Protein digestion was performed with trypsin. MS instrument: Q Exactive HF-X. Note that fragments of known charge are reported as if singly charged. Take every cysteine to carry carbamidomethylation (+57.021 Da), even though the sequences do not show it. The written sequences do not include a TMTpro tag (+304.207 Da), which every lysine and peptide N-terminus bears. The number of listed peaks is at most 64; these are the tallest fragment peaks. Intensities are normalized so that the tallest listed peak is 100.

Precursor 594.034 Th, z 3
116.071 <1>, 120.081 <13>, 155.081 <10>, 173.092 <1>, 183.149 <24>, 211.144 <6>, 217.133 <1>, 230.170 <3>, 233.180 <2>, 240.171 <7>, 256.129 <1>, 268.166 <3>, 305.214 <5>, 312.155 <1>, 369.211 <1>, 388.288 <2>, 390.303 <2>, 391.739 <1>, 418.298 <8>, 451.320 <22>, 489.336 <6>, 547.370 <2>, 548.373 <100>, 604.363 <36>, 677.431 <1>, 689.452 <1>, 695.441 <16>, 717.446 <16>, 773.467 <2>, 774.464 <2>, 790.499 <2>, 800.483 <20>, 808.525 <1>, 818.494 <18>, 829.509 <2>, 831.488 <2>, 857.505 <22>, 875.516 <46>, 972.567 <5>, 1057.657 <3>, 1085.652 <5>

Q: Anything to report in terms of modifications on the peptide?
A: No.

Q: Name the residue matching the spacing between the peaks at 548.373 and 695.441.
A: The spacing comes out at 147.068. That corresponds to phenylalanine (F), residue mass 147.068.

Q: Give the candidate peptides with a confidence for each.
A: LADLTGPIFPK (prob. 99%)

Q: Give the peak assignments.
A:
| m/z | ion |
|---|---|
| 120.081 | imm F |
| 155.081 | internal GP |
| 183.149 | internal PI-CO |
| 211.144 | internal PI |
| 256.129 | internal TGP |
| 268.166 | internal GPI |
| 305.214 | tag ion |
| 369.211 | internal LTGP |
| 390.303 | a1 |
| 418.298 | b1 |
| 451.320 | y1 |
| 489.336 | b2 |
| 548.373 | y2 |
| 604.363 | b3 |
| 677.431 | y3-H2O |
| 689.452 | a4 |
| 695.441 | y3 |
| 717.446 | b4 |
| 790.499 | a5 |
| 800.483 | b5-H2O |
| 808.525 | y4 |
| 818.494 | b5 |
| 857.505 | b6-H2O |
| 875.516 | b6 |
| 972.567 | b7 |
| 1057.657 | a8 |
| 1085.652 | b8 |

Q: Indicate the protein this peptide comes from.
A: Tropomodulin-1 isoform X1 (TMOD1, A0A9F2RA88), residues 343 to 353.